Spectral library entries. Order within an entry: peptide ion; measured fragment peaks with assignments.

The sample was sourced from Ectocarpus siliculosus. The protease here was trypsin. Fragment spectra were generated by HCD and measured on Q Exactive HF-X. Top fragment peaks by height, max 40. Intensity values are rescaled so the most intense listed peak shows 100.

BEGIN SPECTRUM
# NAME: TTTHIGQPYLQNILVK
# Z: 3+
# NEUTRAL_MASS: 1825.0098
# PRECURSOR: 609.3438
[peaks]
129.1026 <29%> [y(1)-H2O] / 130.0866 <29%> [y(1)-NH3] / 136.0759 <32%> [immonium Y] / 143.0942 <20%> / 147.1131 <39%> [y(1)] / 159.0768 <15%>
166.1593 <14%> / 202.1077 <97%> / 216.1230 <30%> / 233.1287 <58%> [internal PY-CO] / 245.1504 <15%> / 246.1812 <18%> [y(2)]
261.1235 <21%> [internal PY] / 284.1864 <31%> / 284.6838 <43%> / 325.7226 <17%> / 355.0698 <26%> / 356.1927 <38%> [internal LQN]
359.2659 <20%> [y(3)] / 418.7170 <29%> [b(8)^2] / 426.2773 <15%> / 441.2094 <24%> [b(4)] / 469.2787 <21%> [internal LQNI] / 485.2870 <39%>
526.3198 <14%> / 544.3314 <22%> [y(9)^2] / 554.2910 <25%> [b(5)] / 567.3649 <17%> / 586.3923 <22%> [y(5)] / 611.3154 <15%> [b(6)]
628.3422 <17%> / 672.3923 <15%> / 691.4161 <17%> / 697.4301 <17%> [y(6)-NH3] / 714.4521 <46%> [y(6)] / 739.3743 <100%> [b(7)]
827.5375 <64%> [y(7)] / 857.4968 <18%> / 990.5910 <21%> [y(8)] / 999.4882 <16%> [b(9)]
END SPECTRUM
ID confidence: confident, 99%

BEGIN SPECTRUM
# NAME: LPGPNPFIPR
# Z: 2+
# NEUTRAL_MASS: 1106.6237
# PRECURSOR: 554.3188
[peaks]
81.0706 <16%> / 84.0814 <26%> / 86.0971 <93%> [immonium L/I] / 102.0555 <12%> / 110.0717 <20%> / 120.0811 <54%> [immonium F]
123.1171 <58%> / 127.0869 <14%> [internal PG-CO] / 129.1026 <18%> / 136.0758 <17%> / 143.0942 <20%> / 147.1128 <16%>
155.0815 <21%> [internal PG] / 175.1194 <14%> [y(1)] / 183.1492 <24%> [a(2)] / 184.1332 <18%> / 185.1649 <26%> / 202.1076 <87%>
211.1439 <13%> [b(2)] / 212.1031 <18%> [internal PN] / 233.1650 <20%> / 245.1498 <16%> / 272.1720 <23%> [y(2)] / 284.1862 <25%>
284.6833 <37%> / 319.1104 <18%> / 321.1569 <14%> / 325.7231 <12%> / 366.1788 <17%> [internal PGPN] / 384.7356 <14%>
418.2117 <11%> / 420.7403 <26%> [y(7)^2] / 475.2342 <12%> / 485.2868 <23%> / 497.7773 <100%> [y(9)^2] / 552.2217 <14%>
558.7462 <14%> / 629.3782 <61%> [y(5)] / 840.4737 <16%> [y(7)] / 897.4949 <43%> [y(8)]
END SPECTRUM
ID confidence: confident, 99%